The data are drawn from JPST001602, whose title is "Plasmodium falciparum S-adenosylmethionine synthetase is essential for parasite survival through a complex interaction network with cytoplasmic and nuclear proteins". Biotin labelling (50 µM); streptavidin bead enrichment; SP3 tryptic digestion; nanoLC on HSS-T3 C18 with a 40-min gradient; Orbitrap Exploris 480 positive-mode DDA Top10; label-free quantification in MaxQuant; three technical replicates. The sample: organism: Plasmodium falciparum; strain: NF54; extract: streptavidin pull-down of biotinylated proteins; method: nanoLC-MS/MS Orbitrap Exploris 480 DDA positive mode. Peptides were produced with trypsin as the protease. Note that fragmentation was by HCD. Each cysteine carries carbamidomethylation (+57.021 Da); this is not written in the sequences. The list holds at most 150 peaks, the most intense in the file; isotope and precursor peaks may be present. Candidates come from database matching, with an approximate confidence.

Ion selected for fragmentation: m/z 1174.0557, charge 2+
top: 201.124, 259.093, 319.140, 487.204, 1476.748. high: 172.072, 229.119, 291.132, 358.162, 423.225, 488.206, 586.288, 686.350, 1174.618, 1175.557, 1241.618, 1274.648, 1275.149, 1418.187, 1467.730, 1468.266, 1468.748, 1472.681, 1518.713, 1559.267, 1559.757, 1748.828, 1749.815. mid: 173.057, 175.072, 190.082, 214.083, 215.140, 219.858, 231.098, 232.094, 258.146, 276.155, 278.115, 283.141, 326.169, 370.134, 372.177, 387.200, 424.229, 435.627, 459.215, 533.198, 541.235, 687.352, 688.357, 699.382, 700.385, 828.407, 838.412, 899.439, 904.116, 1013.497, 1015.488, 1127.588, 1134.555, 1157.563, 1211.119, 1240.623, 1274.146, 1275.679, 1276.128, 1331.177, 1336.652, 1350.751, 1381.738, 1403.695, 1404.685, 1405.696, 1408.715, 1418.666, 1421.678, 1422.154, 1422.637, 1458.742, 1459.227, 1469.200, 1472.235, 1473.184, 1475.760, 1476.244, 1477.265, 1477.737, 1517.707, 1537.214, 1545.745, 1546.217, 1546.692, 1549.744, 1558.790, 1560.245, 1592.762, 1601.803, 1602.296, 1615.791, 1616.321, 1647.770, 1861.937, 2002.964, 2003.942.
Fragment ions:
  201.124 a2
  229.119 b2
  258.146 y2-H2O
  276.155 y2
  358.162 b3
  372.177 int IEE
  423.225 y3
  424.229 y3 isotope
  487.204 b4
  488.206 b4 isotope
  586.288 y4
  699.382 y5
  700.385 y5 isotope
  828.407 y6
  899.439 y7
  1013.497 y8
  1240.623 y10
  1241.618 y10 isotope
  1403.695 y11
  1517.707 y12
Proposed sequence: DIEEITENYNLNAELYFEK
Match confidence: 0.99
Alternative assignments: -
Elemental formula: C105H155N23O38 | Calculated mass: 2346.0903 Da | Precursor error: +2.8 ppm | Bond coverage: 13 of 18 | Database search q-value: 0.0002 | Order not fixed by the main ion series: D1-I2, I5-E7, N10-L11, E18-K19